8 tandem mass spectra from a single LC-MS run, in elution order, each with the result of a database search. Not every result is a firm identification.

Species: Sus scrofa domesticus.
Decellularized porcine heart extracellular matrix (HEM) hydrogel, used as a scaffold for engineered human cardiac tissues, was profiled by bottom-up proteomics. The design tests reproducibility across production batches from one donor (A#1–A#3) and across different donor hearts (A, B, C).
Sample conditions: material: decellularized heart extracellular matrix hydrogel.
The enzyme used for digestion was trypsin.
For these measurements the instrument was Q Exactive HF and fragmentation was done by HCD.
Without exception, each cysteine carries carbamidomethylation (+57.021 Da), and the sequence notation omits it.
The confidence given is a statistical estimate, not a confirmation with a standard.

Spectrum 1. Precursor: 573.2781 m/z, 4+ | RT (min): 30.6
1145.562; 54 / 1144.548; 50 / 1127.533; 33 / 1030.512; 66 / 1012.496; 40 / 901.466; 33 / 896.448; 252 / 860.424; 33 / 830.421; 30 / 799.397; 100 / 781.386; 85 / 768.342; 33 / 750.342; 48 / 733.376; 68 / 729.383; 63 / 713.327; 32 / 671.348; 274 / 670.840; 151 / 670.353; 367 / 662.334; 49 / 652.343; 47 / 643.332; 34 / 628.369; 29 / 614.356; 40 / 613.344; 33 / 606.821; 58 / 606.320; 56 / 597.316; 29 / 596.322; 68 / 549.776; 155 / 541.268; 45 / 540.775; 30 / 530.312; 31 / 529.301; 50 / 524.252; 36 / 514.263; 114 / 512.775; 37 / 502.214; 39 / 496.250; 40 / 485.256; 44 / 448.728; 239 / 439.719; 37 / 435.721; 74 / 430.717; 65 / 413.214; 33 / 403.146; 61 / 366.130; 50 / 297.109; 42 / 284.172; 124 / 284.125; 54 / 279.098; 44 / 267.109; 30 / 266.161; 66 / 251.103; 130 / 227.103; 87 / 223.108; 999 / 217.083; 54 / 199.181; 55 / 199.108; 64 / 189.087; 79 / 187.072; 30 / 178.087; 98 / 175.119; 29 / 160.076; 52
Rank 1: SYDTGEVKVTAENPEGVTEHK
Confidence: 90%
Assigned peaks: 187.072 is int. GE; 189.087 is int. DT-CO; 199.108 is int. PE-CO; 217.083 is int. DT; 223.108 is a2; 227.103 is int. PE; 251.103 is b2; 266.161 is y2-H2O; 267.109 is int. EH; 279.098 is int. YD; 284.125 is int. PEG; 284.172 is y2; 366.130 is b3; 403.146 is int. DTGE; 413.214 is y3; 439.719 is y8-H2O²⁺; 448.728 is y8²⁺; 496.250 is y4-H2O; 514.263 is y4; 652.343 is y6-H2O; 670.353 is y6; 781.386 is y7-H2O; 799.397 is y7; 896.448 is y8

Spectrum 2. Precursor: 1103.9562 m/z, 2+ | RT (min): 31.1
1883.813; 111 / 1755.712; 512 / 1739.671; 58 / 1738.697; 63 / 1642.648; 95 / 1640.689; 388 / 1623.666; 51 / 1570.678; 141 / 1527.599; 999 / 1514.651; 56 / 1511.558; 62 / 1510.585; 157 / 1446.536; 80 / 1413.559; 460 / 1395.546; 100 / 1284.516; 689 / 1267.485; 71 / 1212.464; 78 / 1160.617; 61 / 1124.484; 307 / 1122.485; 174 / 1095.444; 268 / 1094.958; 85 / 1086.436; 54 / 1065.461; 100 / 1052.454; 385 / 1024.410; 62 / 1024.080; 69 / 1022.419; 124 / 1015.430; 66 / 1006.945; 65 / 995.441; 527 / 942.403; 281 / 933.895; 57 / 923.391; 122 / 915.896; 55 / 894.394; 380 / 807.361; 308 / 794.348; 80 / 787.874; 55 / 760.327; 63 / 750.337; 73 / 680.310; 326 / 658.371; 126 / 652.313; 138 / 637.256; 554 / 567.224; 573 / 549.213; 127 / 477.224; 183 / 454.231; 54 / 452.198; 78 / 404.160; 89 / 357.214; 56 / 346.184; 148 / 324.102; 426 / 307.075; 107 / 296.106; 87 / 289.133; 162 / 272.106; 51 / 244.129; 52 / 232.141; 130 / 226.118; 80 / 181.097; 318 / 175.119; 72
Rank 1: YCKDINECETSGICMNGR
Confidence: 99%
Assigned peaks: 175.119 is y1; 232.141 is y2; 244.129 is int. KD; 289.133 is int. CK; 296.106 is a2; 324.102 is b2; 346.184 is y3; 357.214 is int. KDI; 404.160 is int. CKD; 452.198 is b3; 477.224 is y4; 549.213 is b4-H2O; 567.224 is b4; 637.256 is y5; 652.313 is a5; 680.310 is b5; 750.337 is y6; 794.348 is b6; 807.361 is y7; 894.394 is y8; 923.391 is b7; 933.895 is y16-NH3²⁺; 942.403 is y16²⁺; 995.441 is y9; 1022.419 is y17²⁺; 1094.958 is precursor-H2O²⁺; 1095.444 is precursor-NH3²⁺; 1124.484 is y10; 1212.464 is b9; 1267.485 is y11-NH3; 1284.516 is y11; 1395.546 is y12-H2O; 1413.559 is y12; 1510.585 is y13-NH3; 1527.599 is y13; 1623.666 is y14-NH3; 1640.689 is y14; 1738.697 is y15-NH3; 1755.712 is y15; 1883.813 is y16

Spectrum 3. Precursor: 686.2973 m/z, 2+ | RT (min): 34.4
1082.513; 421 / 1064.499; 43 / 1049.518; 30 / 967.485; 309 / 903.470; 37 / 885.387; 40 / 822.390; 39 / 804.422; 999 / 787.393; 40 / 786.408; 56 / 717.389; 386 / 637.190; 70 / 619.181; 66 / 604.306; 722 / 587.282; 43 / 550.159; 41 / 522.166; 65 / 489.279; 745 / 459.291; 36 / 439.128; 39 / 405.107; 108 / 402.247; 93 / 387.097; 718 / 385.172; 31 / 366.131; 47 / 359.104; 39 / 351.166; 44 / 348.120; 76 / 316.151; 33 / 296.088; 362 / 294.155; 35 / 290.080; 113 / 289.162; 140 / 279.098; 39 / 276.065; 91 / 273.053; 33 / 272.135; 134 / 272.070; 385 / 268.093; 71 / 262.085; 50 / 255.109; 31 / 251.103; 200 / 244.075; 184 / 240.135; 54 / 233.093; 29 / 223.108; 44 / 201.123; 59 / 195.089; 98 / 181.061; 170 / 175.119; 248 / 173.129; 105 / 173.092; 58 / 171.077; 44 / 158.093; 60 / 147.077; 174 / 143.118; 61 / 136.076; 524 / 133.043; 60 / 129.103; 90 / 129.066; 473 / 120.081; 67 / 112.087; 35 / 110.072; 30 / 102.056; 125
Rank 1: ECDYSIDSINR
Confidence: 99%
Assigned peaks: 102.056 is a1; 112.087 is imm R-NH3; 133.043 is imm C(cam); 136.076 is imm Y; 158.093 is y1-NH3; 173.129 is int. SI-CO; 175.119 is y1; 201.123 is int. SI; 223.108 is int. YS-CO; 233.093 is int. YS-H2O; 251.103 is int. YS; 262.085 is a2; 272.070 is b2-H2O; 272.135 is y2-NH3; 276.065 is int. CD; 279.098 is int. DY; 289.162 is y2; 290.080 is b2; 316.151 is int. SID; 348.120 is int. DYS-H2O; 366.131 is int. DYS; 387.097 is b3-H2O; 402.247 is y3; 405.107 is b3; 439.128 is int. CDY; 489.279 is y4; 550.159 is b4-H2O; 587.282 is y5-NH3; 604.306 is y5; 637.190 is b5-H2O; 717.389 is y6; 786.408 is y7-H2O; 787.393 is y7-NH3; 804.422 is y7; 967.485 is y8; 1064.499 is y9-H2O; 1082.513 is y9

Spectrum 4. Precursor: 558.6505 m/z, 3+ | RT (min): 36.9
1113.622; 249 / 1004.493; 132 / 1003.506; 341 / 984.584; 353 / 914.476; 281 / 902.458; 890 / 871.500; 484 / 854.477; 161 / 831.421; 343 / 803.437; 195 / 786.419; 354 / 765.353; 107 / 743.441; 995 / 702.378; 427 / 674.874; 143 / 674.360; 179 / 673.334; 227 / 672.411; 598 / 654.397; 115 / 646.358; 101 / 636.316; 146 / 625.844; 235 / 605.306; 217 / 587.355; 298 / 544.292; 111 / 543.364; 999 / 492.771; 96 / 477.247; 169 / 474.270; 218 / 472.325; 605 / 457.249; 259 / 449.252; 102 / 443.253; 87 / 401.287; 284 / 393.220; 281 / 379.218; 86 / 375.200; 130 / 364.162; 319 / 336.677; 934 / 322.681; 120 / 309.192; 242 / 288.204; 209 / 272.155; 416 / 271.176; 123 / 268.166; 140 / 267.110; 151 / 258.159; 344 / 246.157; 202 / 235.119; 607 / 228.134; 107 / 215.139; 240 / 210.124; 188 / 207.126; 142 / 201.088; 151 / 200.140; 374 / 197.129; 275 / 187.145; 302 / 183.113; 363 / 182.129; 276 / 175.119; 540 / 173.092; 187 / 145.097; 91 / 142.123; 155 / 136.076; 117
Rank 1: QVVPHELQAEAALLR
Confidence: 99%
Assigned peaks: 173.092 is int. AE-CO; 175.119 is y1; 197.129 is int. VP; 200.140 is a2; 201.088 is int. AE; 207.126 is int. PH-CO; 210.124 is b2-H2O; 228.134 is b2; 235.119 is int. PH; 267.110 is int. HE; 271.176 is y2-NH3; 272.155 is b5-H2O²⁺; 288.204 is y2; 309.192 is b3-H2O; 336.677 is b6-H2O²⁺; 364.162 is int. PHE; 393.220 is b7-H2O²⁺; 401.287 is y3; 457.249 is b8-H2O²⁺; 472.325 is y4; 477.247 is int. PHEL; 492.771 is b9-H2O²⁺; 543.364 is y5; 544.292 is b5-NH3; 605.306 is int. PHELQ; 625.844 is y11²⁺; 654.397 is y6-H2O; 672.411 is y6; 673.334 is b6-NH3; 743.441 is y7; 786.419 is b7-NH3; 803.437 is b7; 854.477 is y8-NH3; 871.500 is y8; 914.476 is b8-NH3; 984.584 is y9; 1113.622 is y10

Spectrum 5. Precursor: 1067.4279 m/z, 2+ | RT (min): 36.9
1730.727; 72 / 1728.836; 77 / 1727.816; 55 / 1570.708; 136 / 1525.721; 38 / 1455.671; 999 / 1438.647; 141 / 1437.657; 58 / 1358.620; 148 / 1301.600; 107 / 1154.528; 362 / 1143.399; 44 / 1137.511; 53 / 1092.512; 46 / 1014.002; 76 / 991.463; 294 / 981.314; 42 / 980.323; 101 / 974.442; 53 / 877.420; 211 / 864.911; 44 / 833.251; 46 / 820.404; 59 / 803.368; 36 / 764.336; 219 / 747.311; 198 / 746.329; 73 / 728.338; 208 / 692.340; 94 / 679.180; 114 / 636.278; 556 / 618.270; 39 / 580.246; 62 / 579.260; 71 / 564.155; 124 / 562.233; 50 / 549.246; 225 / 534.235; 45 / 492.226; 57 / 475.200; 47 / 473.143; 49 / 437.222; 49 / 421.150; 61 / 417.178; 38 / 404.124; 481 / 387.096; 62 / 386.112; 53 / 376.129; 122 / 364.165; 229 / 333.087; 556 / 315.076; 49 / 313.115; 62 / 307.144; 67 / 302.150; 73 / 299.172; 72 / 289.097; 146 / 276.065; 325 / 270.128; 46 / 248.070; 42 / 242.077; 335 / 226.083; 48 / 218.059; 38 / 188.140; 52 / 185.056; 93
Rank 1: DCGACDPGFYNLQSGQGCK
Confidence: 99%
Assigned peaks: 218.059 is int. CG; 248.070 is a2; 276.065 is b2; 289.097 is int. CGA; 302.150 is int. PGF; 307.144 is y2; 315.076 is b3-H2O; 333.087 is b3; 364.165 is y3; 376.129 is a4; 386.112 is b4-H2O; 404.124 is b4; 417.178 is int. DPGF; 475.200 is y4-NH3; 492.226 is y4; 549.246 is y5; 564.155 is b5; 579.260 is int. PGFYN; 618.270 is y6-H2O; 636.278 is y6; 679.180 is b6; 692.340 is int. PGFYNL; 728.338 is y13²⁺; 746.329 is y7-H2O; 747.311 is y7-NH3; 764.336 is y7; 833.251 is b8; 877.420 is y8; 974.442 is y9-NH3; 980.323 is b9; 991.463 is y9; 1137.511 is y10-NH3; 1143.399 is b10; 1154.528 is y10; 1301.600 is y11; 1358.620 is y12; 1437.657 is y13-H2O; 1438.647 is y13-NH3; 1455.671 is y13; 1570.708 is y14; 1730.727 is y15

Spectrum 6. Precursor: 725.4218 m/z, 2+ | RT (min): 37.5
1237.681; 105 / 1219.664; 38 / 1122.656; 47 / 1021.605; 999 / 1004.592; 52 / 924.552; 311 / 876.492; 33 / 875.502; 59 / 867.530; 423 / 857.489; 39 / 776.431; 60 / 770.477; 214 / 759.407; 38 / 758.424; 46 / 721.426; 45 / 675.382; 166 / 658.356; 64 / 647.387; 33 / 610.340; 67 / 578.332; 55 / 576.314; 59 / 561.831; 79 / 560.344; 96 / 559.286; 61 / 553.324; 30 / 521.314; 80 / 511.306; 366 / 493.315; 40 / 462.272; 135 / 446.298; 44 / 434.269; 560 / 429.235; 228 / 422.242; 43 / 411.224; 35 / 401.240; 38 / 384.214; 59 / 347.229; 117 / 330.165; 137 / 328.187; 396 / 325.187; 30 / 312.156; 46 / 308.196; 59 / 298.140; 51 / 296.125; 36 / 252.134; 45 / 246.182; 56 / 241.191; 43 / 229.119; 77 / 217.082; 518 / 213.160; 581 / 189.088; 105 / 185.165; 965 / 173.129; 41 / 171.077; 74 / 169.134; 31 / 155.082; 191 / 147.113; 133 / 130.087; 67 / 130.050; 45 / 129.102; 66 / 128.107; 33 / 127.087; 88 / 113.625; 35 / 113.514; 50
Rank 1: VLDTPGPPINVTVK
Confidence: 99%
Assigned peaks: 127.087 is int. PG-CO; 129.102 is y1-H2O; 130.087 is y1-NH3; 147.113 is y1; 155.082 is int. PG; 185.165 is a2; 189.088 is int. DT-CO; 213.160 is b2; 217.082 is int. DT; 229.119 is int. LD; 246.182 is y2; 252.134 is int. PGP; 308.196 is int. PPI; 312.156 is int. LDT-H2O; 325.187 is int. PIN; 328.187 is b3; 330.165 is int. LDT; 347.229 is y3; 401.240 is a4; 411.224 is b4-H2O; 422.242 is int. PPIN; 429.235 is b4; 434.269 is y8²⁺; 446.298 is y4; 462.272 is int. PGPPI; 511.306 is y10²⁺; 560.344 is y5; 561.831 is y11²⁺; 576.314 is int. PGPPIN; 610.340 is y12-H2O²⁺; 759.407 is b8-H2O; 770.477 is y7; 867.530 is y8; 924.552 is y9; 1021.605 is y10; 1122.656 is y11; 1219.664 is y12-H2O; 1237.681 is y12

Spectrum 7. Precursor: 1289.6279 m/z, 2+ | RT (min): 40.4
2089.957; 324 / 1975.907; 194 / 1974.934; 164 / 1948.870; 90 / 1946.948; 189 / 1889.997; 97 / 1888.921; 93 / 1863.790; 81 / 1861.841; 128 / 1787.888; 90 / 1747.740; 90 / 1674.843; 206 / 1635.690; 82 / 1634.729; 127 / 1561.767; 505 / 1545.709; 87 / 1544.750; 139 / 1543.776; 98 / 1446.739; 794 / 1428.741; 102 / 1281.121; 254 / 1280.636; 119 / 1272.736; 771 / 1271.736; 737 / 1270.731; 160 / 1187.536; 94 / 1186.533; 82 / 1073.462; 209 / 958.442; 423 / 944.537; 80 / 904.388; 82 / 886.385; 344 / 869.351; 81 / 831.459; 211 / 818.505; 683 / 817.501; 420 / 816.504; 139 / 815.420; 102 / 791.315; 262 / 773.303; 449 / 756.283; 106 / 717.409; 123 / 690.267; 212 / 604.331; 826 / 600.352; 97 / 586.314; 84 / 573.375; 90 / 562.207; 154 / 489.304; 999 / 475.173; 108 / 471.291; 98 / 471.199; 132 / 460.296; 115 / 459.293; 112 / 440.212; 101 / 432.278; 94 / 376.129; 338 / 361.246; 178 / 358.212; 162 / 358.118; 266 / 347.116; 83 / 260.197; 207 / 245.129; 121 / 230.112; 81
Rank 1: ILYVDLDLHHGDGVEDAFSFTSK
Confidence: 60%
Assigned peaks: 471.291 is b4-H2O; 489.304 is b4; 586.314 is b5-H2O; 604.331 is b5; 717.409 is b6; 1187.536 is y11; 1280.636 is precursor-H2O²⁺; 1281.121 is precursor-NH3²⁺; 1861.841 is y17; 1974.934 is y18; 2089.957 is y19

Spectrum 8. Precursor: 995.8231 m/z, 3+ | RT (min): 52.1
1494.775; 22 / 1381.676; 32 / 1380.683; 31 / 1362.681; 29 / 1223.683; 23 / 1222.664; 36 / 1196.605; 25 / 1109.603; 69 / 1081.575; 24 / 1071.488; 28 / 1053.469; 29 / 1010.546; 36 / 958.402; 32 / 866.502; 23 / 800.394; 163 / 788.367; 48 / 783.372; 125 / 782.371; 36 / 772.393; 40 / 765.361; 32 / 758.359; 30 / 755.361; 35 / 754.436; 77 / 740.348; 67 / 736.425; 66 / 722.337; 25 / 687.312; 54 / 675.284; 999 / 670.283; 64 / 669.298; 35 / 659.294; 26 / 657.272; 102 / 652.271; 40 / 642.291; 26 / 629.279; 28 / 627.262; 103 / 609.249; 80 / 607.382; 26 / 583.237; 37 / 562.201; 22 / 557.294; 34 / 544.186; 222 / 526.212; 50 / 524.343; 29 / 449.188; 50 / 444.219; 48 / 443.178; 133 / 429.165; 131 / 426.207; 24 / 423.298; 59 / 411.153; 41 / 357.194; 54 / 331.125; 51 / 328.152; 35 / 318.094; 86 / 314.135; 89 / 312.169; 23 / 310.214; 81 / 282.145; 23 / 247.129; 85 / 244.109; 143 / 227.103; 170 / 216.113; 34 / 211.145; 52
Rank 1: GWISENIPIVITTEPTEDTTIPESDDL
Confidence: 90%
Assigned peaks: 211.145 is int. IP; 216.113 is a2; 227.103 is int. EP; 244.109 is b2; 247.129 is y2; 310.214 is int. PIV; 314.135 is int. PES; 318.094 is int. SDD; 328.152 is int. TEP; 331.125 is int. SEN; 357.194 is b3; 423.298 is int. IPIV; 429.165 is int. PESD; 443.178 is int. PTED; 449.188 is y4; 524.343 is int. PIVIT; 544.186 is int. PESDD; 657.272 is y6-H2O; 669.298 is b6-H2O; 670.283 is b6-NH3; 675.284 is y6; 687.312 is b6; 783.372 is b7-NH3; 788.367 is y7; 800.394 is b7; 1109.603 is b10